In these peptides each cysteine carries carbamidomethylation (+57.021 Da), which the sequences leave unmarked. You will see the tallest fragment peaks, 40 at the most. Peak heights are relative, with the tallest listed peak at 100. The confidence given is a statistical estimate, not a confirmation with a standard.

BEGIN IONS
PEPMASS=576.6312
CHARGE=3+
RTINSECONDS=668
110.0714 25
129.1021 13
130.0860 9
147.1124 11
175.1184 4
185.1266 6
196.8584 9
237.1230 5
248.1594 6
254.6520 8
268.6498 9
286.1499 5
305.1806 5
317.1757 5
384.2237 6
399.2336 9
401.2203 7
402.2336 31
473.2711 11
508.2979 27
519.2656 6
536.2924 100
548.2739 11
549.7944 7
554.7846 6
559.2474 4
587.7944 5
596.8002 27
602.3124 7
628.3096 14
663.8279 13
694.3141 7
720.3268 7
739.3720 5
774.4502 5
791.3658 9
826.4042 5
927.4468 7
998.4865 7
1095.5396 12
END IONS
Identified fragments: 147.1124 [y1], 248.1594 [y2], 305.1806 [y3], 402.2336 [y4], 473.2711 [y5], 602.3124 [y6], 739.3720 [y7], 826.4042 [y8], 927.4468 [y9], 998.4865 [y10], 1095.5396 [y11], 548.2739 [y11 2+], 596.8002 [y12 2+], 286.1499 [b2], 399.2336 [b3], 536.2924 [b4], 268.6498 [b4 2+], 317.1757 [b5 2+], 401.2203 [b7 2+], 628.3096 [b11 2+], 663.8279 [b12 2+], 129.1021 [y1-H2O], 130.0860 [y1-NH3], 384.2237 [y4-H2O], 587.7944 [y12-H2O 2+], 519.2656 [b4-NH3], 554.7846 [b10-H2O 2+], 508.2979 [a4], 110.0714 [immonium H]
Proposed peptide: RELHPPATSHEAPGTK
Conf.: 99%
Mods: none; Elemental formula: C74H118N24O24; Calculated mass: 1726.8751 Da; Bonds covered: 14 of 15

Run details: The specimen is from Homo sapiens. Sample conditions: strain: HEK293; material: cells; extract: total proteome; method: SILAC labelling; fraction: 02. Enzymatic digestion was performed using trypsin. Dissociation method: HCD.